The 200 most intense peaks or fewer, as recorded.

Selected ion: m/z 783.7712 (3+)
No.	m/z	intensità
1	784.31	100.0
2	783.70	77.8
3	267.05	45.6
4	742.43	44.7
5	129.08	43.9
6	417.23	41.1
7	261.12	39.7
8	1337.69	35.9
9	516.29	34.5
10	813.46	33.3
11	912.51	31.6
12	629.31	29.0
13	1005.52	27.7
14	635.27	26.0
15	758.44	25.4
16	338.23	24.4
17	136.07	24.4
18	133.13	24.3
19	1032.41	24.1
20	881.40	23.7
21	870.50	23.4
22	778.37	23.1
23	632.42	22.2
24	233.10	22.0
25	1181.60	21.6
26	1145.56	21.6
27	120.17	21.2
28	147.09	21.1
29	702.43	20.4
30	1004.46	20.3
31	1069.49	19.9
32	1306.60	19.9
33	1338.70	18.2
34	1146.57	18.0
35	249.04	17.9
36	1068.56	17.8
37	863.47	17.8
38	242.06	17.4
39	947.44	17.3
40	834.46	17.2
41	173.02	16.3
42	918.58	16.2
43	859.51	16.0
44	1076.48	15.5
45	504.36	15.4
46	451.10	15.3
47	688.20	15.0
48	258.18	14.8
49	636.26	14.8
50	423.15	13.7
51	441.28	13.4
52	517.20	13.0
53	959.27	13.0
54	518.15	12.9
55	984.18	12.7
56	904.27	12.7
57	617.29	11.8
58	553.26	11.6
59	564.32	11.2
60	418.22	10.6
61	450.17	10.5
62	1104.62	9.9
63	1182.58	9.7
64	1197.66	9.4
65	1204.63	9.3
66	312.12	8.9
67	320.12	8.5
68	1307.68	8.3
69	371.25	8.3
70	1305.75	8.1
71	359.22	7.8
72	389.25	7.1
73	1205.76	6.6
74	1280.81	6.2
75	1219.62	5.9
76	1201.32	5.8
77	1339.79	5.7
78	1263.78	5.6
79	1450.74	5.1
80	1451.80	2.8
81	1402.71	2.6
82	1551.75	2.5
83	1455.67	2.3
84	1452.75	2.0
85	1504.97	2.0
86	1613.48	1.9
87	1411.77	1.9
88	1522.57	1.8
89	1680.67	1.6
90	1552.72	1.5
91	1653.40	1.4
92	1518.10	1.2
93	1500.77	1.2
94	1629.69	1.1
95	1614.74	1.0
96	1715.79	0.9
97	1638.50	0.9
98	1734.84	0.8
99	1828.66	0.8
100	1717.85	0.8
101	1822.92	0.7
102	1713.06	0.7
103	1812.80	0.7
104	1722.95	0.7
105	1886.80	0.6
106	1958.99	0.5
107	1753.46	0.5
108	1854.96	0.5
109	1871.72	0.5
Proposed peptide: LRAYALSEQLKEIMAPLFQK, probability 99%
Elemental formula: C108H177N27O29S; Precursor error: -0.4 ppm; Explained intensity: 25%; Backbone bonds with an ion: 10 of 19; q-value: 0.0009; Residues whose order the peaks leave open: L1-A3, A5-E8, M14-A15, P16-Q19
Marked peaks:
mz,ion
147.09,y1
632.42,y5
834.46,y7
947.44,y8
1076.48,y9
1204.63,y10
1005.52,y17^2
504.36,b4
904.27,b8
1032.41,b9
1145.56,b10
1402.71,b12
758.44,b13^2
1717.85,b15
859.51,b15^2
129.08,y1-H2O
564.32,b10-H2O^2
242.06,a2
688.20,b6 or y18-H2O^3
120.17,imm(F)
136.07,imm(Y)
1146.57,b10 M+1
1205.76,y10 M+1

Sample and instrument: Digestion of the proteins employed trypsin. Fragment spectra were generated by HCD and measured on Orbitrap Fusion. Low-resolution MS/MS; allow 0.5 m/z on fragment masses.